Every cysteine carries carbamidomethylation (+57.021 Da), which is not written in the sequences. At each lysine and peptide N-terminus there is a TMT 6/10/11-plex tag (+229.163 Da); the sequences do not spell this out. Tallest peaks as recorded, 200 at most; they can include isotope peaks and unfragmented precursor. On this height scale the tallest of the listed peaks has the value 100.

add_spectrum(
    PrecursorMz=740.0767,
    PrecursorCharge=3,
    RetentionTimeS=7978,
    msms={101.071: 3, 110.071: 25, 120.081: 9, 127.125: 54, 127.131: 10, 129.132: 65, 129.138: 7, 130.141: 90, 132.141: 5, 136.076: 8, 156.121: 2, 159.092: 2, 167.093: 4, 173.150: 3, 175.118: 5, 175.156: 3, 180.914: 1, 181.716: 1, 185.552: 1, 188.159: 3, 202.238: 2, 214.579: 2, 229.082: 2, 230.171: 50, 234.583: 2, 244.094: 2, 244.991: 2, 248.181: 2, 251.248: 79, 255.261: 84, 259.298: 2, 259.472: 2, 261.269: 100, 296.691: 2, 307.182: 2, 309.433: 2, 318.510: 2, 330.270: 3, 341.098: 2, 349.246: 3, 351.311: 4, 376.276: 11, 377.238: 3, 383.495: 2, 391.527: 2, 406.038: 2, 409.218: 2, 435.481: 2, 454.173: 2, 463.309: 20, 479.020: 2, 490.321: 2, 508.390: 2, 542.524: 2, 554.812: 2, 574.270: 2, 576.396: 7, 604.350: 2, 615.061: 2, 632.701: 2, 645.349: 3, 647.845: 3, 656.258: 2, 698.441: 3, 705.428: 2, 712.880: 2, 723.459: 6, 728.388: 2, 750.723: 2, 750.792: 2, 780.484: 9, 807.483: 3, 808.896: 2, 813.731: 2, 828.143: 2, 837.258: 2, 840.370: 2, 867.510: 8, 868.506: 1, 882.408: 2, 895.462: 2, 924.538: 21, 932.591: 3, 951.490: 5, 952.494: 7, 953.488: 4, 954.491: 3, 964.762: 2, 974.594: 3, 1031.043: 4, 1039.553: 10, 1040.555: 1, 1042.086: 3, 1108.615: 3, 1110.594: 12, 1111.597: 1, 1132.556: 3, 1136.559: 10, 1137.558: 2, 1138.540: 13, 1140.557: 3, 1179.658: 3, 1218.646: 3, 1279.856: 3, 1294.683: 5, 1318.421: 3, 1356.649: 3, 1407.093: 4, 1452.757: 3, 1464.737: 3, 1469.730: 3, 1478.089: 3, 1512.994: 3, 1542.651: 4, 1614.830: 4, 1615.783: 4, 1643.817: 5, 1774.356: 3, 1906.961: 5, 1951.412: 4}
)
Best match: FKQMDADGSGFLSK (confidence 0.99)
PTMs: only the fixed ones
Error: +0.5 ppm
Share of listed intensity explained: 43%
Bond coverage: 11 of 13
Protein: Sulfhydryl light chain (MGAL_10B031769, A0A8B6CFE5)
Position in protein: 83-96
Protein's organism: Mytilus galloprovincialis
Neutral mass: 2217.208 Da
Order taken from the database: K2-Q3, M4-D5
Identified fragments: tag reporter 130.141 | tag reporter 129.132 | tag reporter 127.125 | whole tag 230.171 | y7 924.538 | y2 463.309 | y9 1110.594 | y1 376.276 | y8 1039.553 | tag reporter 127.131 | y5 780.484 | immonium F 120.081 | y6 867.510 | y3 576.396 | tag reporter 129.138 | y4 723.459 | b7 1294.683 | a1 349.246 | immonium Q 101.071 | y11 1356.649 | b5 1108.615 | b1 377.238 | b7 2+ 647.845 | b6 1179.658 | b5 2+ 554.812 | y9 iso1 1111.597 | y8 iso1 1040.555

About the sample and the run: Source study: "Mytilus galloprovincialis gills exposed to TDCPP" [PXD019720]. Source organism: Mytilus galloprovincialis. The digesting enzyme was trypsin. Spectra from LTQ Orbitrap Elite.